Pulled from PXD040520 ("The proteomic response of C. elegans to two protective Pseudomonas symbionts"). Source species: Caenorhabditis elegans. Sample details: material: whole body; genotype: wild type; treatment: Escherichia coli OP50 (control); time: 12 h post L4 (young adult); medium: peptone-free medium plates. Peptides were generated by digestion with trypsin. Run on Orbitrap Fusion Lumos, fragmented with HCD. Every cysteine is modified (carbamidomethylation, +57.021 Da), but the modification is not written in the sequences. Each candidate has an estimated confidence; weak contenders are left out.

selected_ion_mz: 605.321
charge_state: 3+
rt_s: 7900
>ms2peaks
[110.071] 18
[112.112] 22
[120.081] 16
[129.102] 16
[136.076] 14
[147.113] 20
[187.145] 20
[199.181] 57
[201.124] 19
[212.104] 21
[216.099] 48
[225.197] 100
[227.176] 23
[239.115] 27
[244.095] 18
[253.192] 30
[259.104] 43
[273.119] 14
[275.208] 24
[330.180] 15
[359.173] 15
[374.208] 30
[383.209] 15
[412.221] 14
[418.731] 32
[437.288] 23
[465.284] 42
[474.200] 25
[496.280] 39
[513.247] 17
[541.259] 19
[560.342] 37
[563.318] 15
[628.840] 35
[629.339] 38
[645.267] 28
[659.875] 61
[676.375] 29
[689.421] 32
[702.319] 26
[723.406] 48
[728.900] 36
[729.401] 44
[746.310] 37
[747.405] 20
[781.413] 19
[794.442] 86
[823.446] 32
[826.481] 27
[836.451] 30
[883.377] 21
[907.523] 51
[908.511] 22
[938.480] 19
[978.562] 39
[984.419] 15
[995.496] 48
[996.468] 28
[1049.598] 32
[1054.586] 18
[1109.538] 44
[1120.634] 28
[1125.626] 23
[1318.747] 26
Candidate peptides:
1. SGNVSLMADLHALTSGLK - 90%
PTMs: none
Chemical formula: C77H132N22O26S
Monoisotopic mass: 1812.9404 Da
Backbone bonds with an ion: 8 of 17
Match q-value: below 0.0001
From protein: Acyl-coenzyme A oxidase acox-1.1 (acox-1.1, O62140)
Location: 374-391
Order not shown by the fragments: S1-N3, S5-L6, D9-L10, A12-L17
Fragment assignments:
147.113 → y1
689.421 → y7
826.481 → y8
1054.586 → y10
1125.626 → y11
563.318 → y11^2
628.840 → y12^2
728.900 → y14^2
259.104 → b3
129.102 → y1-H2O
676.375 → y13-H2O^2
541.259 → b6-NH3
110.071 → immonium H
629.339 → y12^2 iso1
729.401 → y14^2 iso1